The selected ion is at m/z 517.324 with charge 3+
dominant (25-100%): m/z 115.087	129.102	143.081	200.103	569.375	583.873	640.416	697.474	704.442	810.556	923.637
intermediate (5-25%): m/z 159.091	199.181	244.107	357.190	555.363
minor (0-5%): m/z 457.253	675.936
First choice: AAGALGWLLKPLIAR, 99%
Modifications: none | Calculated mass: 1548.9504 Da | Matched intensity: 88% | Bonds covered: 9 of 14 | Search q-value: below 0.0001 | Protein: Phospholipid/glycerol acyltransferase domain-containing protein (PP_0756, Q88PU2) | Location: 75-89 | Protein's organism: Pseudomonas putida
Matched peaks:
115.09	a2
143.08	b2
159.09	W immonium
200.10	b3
244.11	int GW
357.19	int LGW
555.36	y9++
569.38	y5
583.87	y10++
640.42	y11++
675.94	y12++
697.47	y6
704.44	y13++
810.56	y7
923.64	y8

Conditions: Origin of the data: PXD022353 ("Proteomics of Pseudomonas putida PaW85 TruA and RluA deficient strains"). Sampled organism(s): Pseudomonas putida KT2440. The sample: strain: PaW85 (KT2440 isogenic); material: whole cells; genotype: rluA deletion; medium: M9 glucose + casamino acids; time: mid-log phase. The protease here was trypsin. What were the spectra measured on? LTQ Orbitrap XL.